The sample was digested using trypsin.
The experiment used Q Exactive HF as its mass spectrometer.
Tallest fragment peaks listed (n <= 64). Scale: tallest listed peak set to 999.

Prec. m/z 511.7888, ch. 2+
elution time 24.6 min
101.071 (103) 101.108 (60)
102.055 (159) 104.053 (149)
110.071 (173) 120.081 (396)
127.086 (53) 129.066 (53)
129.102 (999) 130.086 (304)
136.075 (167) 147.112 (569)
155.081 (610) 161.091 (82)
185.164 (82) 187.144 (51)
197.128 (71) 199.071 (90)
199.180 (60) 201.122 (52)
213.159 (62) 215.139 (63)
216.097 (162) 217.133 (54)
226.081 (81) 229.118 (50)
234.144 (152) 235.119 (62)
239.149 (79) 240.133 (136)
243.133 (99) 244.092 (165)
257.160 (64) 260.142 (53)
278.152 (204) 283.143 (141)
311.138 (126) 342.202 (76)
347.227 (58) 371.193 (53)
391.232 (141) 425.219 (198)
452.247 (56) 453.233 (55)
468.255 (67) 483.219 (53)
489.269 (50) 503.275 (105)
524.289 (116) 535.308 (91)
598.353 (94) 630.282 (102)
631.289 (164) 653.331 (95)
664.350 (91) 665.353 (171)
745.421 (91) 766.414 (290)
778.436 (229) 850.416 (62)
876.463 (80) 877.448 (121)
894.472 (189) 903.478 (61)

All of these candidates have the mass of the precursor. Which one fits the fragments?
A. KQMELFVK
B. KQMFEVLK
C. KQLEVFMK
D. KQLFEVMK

C, peptide KQLEVFMK. Count the b and y ions that match: 5 for A, 5 for B, 11 for C and 8 for D.

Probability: 0.99
Fragment assignments:
147.112: y1
278.152: y2
425.219: y3
524.289: y4
653.331: y5
766.414: y6
894.472: y7
257.160: b2
598.353: b5
745.421: b6
876.463: b7
129.102: y1-H2O
130.086: y1-NH3
260.142: y2-H2O
877.448: y7-NH3
239.149: b2-H2O
240.133: b2-NH3
101.108: a1
503.275: precursor-NH3^2
342.202: int(LEV)
371.193: int(QLE)
489.269: int(LEVF)
101.071: immonium Q
102.055: immonium E
104.053: immonium M
120.081: immonium F